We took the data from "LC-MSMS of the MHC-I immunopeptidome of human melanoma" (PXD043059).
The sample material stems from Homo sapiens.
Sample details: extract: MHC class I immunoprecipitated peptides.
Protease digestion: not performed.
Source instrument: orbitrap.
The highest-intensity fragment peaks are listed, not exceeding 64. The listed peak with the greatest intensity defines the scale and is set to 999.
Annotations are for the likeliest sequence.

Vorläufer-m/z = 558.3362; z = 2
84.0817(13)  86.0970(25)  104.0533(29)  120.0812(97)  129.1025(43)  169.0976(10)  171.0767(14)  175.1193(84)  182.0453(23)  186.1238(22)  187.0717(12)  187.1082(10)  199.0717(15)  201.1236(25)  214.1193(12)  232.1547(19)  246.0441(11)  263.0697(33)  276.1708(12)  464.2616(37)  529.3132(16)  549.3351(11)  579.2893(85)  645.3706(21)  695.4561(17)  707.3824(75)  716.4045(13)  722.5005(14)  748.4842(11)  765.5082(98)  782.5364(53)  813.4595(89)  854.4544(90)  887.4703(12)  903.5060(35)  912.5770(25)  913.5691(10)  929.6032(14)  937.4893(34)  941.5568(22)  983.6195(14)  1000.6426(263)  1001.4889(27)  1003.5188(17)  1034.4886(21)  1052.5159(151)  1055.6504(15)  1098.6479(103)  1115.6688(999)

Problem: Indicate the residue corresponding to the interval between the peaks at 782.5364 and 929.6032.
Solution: Between the peaks lies a gap of 147.0668, matching phenylalanine (F), for which the residue mass is 147.0684.

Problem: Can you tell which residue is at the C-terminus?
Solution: R (arginine).

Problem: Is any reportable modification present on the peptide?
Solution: No modifications to list.

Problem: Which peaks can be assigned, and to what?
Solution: 84.08 (Imm-K-NH3); 86.10 (Imm-L/I); 120.08 (Imm-F); 175.12 (y1); 187.07 (b2); 549.34 (p-H2O²⁺); 765.51 (y6-NH3); 782.54 (y6); 912.58 (y7-NH3); 913.57 (a8); 929.60 (y7); 941.56 (b8); 983.62 (y8-NH3); 1000.64 (y8); 1115.67 (p)

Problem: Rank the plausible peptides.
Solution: DAFPKRILR
Match confidence: highly likely
Runners-up: n/a